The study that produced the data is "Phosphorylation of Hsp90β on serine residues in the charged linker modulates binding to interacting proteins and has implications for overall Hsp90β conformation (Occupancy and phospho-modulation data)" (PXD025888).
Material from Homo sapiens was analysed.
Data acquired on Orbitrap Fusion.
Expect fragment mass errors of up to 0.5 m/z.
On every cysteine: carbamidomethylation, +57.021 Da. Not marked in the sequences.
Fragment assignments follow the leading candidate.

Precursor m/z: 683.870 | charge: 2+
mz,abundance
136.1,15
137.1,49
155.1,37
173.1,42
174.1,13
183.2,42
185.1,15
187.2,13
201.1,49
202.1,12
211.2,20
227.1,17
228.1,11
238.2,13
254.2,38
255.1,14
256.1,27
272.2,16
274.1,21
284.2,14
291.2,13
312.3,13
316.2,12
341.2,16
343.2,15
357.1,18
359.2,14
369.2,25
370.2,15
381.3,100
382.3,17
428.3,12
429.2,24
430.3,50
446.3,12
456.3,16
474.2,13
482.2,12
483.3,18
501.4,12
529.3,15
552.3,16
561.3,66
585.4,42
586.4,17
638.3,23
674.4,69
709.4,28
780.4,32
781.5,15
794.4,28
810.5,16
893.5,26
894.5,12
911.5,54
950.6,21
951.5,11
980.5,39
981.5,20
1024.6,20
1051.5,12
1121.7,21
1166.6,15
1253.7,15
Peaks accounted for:
y1-18 137.1
y1 155.1
a2 173.1
b2-18 183.2
b2 201.1
y2 284.2
b3 316.2
y3 381.3
y3 iso1 382.3
a5 446.3
b5-18 456.3
b5 474.2
y6 638.3
precursor-18^2 674.4
y7 709.4
y8 780.4
y8 iso1 781.5
y9 893.5
y9 iso1 894.5
y10 950.6
y10 iso1 951.5
y11 1051.5
y12 1166.6
y13 1253.7
Candidate: ISDTGLAAGTVPEK[Label:13C(6)15N(2)], secure
Chemical formula: C52[13C]6H99N13[15N]2O22 | Matched intensity: 44% | Bond coverage: 11 of 13 | Source protein: Lysine-specific demethylase 3B (KDM3B, Q7LBC6) | Position in protein: 436-449 | Species: Homo sapiens | Neutral mass: 1365.725 Da | Order taken from the database: G9-V11